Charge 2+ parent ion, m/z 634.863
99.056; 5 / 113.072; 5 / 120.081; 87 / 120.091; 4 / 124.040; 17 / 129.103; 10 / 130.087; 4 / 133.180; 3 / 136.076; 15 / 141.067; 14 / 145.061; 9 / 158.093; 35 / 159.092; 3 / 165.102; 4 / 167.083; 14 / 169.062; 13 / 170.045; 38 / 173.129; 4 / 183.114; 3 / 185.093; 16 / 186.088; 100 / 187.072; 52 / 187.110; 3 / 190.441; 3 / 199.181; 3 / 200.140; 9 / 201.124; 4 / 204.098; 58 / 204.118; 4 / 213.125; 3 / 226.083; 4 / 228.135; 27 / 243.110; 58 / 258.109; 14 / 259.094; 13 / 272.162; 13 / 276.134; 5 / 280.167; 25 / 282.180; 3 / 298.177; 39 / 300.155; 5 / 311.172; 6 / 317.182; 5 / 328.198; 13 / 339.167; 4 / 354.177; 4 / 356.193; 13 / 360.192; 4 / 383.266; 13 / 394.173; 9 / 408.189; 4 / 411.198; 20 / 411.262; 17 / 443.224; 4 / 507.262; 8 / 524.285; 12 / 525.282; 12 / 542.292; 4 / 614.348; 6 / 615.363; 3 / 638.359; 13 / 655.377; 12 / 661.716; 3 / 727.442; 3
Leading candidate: NAGISVLPSIINA - 0.99
Mods: none | Elemental formula: C56H97N15O18 | Calculated monoisotopic mass: 1267.7136 Da | Species: Sordaria macrospora | Observed mass: 1267.711 Da | Peptide ends: one end was not made by the enzyme | Residues the ladder does not order: N1-A2, P8-I10, N12-A13
Peak annotations: b2 = 186.09; b3 = 243.11; y2 = 204.10; y2-NH3 = 187.07; int LPS = 298.18; a2 = 158.09; int IN = 228.14; int LPS-H2O = 280.17; int LPSI = 411.26; int PS = 185.09; int PS-H2O = 167.08; a4 = 328.20; b7-NH3 = 638.36; b2-NH3 = 169.06; b4 = 356.19; b7 = 655.38; b6-H2O = 524.29; int IN-CO = 200.14; y6 = 614.35; y3-NH3 = 300.16; y3 = 317.18; int IS = 201.12; int IS-CO = 173.13; b6 = 542.29; b5 = 443.22; b3-NH3 = 226.08; b4-NH3 = 339.17; int SV = 187.11; y7 = 727.44; int IS-H2O = 183.11

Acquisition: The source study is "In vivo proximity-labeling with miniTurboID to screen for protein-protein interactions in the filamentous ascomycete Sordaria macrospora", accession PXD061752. Sample origin: Sordaria macrospora. Sample conditions: material: mycelium, biotin affinity-enriched proteins; medium: Biomalt maize medium. Cleavage enzyme: trypsin. The instrument was Q Exactive HF. Processing: isotope clusters collapsed and converted to charge 1; other peaks left as measured.